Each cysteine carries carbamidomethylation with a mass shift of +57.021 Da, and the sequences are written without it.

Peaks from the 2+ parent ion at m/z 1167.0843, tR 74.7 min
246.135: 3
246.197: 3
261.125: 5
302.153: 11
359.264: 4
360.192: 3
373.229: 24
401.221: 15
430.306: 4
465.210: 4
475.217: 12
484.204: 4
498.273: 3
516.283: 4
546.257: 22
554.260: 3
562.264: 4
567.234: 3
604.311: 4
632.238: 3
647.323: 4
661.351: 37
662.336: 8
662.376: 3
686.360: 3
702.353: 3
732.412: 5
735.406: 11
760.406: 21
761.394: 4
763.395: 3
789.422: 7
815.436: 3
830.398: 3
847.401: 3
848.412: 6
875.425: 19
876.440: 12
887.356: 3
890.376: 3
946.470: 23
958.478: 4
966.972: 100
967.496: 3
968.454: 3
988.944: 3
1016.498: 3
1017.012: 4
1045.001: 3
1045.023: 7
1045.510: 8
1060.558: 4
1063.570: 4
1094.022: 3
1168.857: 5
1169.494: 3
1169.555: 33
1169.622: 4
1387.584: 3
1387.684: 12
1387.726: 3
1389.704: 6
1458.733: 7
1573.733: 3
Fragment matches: y3 +LVK (359.264), y4 +A (430.306), y7 +QCA (789.422), y10 +AEA (1060.558), y13 +PTE (1387.684), y14 +A (1458.733), y15 +D (1573.733), y18 2+ +PYV (966.972), y19 2+ +V (1016.498), y20 2+ +G (1045.023), b3 +LMG (302.153), b4 +V (401.221), b5 +P (498.273), b6 +Y (661.351), b7 +V (760.406), b8 +D (875.425), b9 +A (946.470), y18-NH3 2+ (958.478), a4 (373.229), a7 (732.412), internal PY (261.125), internal VPY (360.192), internal PYVD (475.217), internal PYVDA (546.257)
Ranking:
1. LMGVPYVDAPTEAEAQCAALVK (prob. 0.99)
PTMs: only the fixed ones | Formula: C102H165N25O33S2 | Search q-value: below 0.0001 | Observed mass: 2332.154 Da

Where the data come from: The specimen is from Adineta vaga. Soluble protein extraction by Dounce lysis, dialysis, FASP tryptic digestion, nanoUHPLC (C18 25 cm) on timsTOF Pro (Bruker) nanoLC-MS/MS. Sample conditions: material: whole animal soluble protein extract. The digestion used trypsin. Analysis was carried out on timsTOF Pro.